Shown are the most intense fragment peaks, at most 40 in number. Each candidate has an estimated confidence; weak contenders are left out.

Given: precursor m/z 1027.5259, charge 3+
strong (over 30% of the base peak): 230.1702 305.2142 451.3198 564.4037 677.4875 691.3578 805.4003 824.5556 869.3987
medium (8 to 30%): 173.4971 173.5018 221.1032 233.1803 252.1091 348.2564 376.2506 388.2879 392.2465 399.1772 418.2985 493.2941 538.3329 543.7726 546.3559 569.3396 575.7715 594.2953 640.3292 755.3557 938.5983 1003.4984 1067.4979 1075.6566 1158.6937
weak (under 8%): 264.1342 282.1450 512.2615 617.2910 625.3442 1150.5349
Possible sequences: {"(tmtpro)-STM(ox)DNPTTTQYANLM(ox)HNFILK(tmtpro)": "very high"}
Formula: C122[13C]14H216N30[15N]4O42S2
Share of listed intensity explained: 72%
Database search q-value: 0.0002
Protein: Dynein light chain roadblock-type 1 (Dynlrb1, P62628)
Protein positions: 32-52
Order taken from the database: P6-T7, T8-M15
Interpreted peaks: 252.1091 is HN internal, 305.2142 is tag ion, 392.2465 is b1, 399.1772 is HNF internal, 451.3198 is y1, 493.2941 is b2, 512.2615 is HNFI internal, 538.3329 is y6 2+, 564.4037 is y2, 640.3292 is b3, 677.4875 is y3, 691.3578 is b4-CH4SO, 755.3557 is b4, 805.4003 is b5-CH4SO, 824.5556 is y4, 869.3987 is b5, 938.5983 is y5, 1003.4984 is b7-CH4SO, 1067.4979 is b7, 1075.6566 is y6, 1150.5349 is b8-H2O, 1158.6937 is y7-CH4SO

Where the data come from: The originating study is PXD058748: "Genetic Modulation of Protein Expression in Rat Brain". This sample is of Rattus norvegicus origin. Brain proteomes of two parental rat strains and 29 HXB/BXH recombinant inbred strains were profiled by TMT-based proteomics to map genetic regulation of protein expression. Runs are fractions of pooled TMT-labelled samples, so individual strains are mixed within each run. Sample conditions: material: whole brain. The protein sample was treated with trypsin for digestion. The mass spectrometer used was Orbitrap Fusion, with HCD as the fragmentation method.